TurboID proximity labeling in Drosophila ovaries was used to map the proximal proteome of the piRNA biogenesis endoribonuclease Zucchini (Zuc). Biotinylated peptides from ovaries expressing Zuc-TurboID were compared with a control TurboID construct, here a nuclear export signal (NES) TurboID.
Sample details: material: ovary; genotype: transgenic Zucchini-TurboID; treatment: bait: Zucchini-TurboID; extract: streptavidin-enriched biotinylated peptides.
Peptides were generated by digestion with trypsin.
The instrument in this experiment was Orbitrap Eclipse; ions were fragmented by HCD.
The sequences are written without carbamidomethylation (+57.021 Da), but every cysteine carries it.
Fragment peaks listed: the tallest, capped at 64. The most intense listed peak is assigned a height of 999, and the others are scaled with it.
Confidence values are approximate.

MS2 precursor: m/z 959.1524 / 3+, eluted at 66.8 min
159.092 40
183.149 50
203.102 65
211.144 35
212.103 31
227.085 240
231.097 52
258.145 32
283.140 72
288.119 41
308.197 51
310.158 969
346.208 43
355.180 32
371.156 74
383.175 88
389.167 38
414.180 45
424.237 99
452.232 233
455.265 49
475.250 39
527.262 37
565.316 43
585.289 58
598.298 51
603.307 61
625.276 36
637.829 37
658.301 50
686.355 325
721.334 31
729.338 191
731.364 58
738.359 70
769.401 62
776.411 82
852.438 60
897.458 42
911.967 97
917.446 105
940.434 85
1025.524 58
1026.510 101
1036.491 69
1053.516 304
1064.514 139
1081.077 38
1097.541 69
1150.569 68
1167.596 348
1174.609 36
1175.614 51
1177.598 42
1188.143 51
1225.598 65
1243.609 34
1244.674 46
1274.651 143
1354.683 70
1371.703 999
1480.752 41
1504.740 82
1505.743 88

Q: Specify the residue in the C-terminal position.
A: Lysine, symbol K.

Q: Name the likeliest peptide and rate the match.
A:
#1 APFPGQMPNLPK[+226.0776]PPLFWQQEAQK (prob. 90%)

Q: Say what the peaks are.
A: y3 at 346.208, y4 at 475.250, y5 at 603.307, y6 at 731.364, y7 at 917.446, y8 at 1064.514, y9 at 1177.598, y10 at 1274.651, y10++ at 637.829, y11 at 1371.703, y11++ at 686.355, y13++ at 911.967, y15++ at 1025.524, b6 at 598.298, b7 at 729.338, b9 at 940.434, b10 at 1053.516, b11 at 1150.569, b12 at 1504.740, y2-NH3 at 258.145, y11-NH3 at 1354.683, b5-H2O at 452.232, b10-NH3 at 1036.491, b15-H2O++ at 897.458, internal LP-CO at 183.149, internal LP at 211.144, internal PN at 212.103, internal PGQ at 283.140, internal PPL at 308.197, internal PGQM at 414.180, internal PPLF at 455.265, internal PFPGQ at 527.262, internal LPK[+226.0776] at 565.316, internal PGQMPN at 625.276, internal PFPGQM at 658.301, internal PPLFWQ at 769.401, internal PNLPK[+226.0776] at 776.411, immonium W at 159.092, b12 isotope at 1505.743

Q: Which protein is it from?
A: 5'-3' exoribonuclease 1 (pcm, Q9XZU2), residues 1329 to 1351.